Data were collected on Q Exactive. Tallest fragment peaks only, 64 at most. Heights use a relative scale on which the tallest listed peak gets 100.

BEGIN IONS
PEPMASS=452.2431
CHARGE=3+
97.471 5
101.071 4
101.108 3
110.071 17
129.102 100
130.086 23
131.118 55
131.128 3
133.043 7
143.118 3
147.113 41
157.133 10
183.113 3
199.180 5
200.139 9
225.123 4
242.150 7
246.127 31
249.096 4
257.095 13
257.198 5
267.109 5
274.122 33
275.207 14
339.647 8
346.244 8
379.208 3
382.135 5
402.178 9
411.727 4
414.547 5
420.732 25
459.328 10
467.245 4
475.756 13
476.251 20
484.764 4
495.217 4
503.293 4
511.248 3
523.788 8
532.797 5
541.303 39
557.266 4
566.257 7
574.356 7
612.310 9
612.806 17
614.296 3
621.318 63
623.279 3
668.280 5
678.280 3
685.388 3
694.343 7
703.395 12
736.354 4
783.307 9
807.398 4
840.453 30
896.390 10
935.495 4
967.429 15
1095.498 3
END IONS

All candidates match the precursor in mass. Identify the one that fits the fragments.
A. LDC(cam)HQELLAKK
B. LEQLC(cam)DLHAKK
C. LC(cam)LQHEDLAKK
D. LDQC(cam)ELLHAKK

Best fit: C

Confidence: near certain, 99%
Labelled peaks: 101.071 [Imm-Q], 101.108 [Imm-K], 110.071 [Imm-H], 129.102 [y1-H2O], 130.086 [y1-NH3], 133.043 [Imm-C(cam)], 147.113 [y1], 200.139 [internal-AK], 242.150 [internal-LQ], 246.127 [a2], 249.096 [internal-HE-H2O], 257.198 [y2-H2O], 267.109 [internal-HE], 274.122 [b2], 275.207 [y2], 346.244 [y3], 379.208 [internal-LQH], 382.135 [internal-HED], 402.178 [internal-C(cam)LQ], 411.727 [y7-H2O 2+], 414.547 [y10 3+], 420.732 [y7 2+], 459.328 [y4], 475.756 [y8-H2O 2+], 476.251 [y8-NH3 2+], 484.764 [y8 2+], 495.217 [internal-HEDL], 541.303 [y9 2+], 574.356 [y5], 612.310 [y10-H2O 2+], 612.806 [y10-NH3 2+], 621.318 [y10 2+], 685.388 [y6-H2O], 703.395 [y6], 840.453 [y7], 896.390 [b7]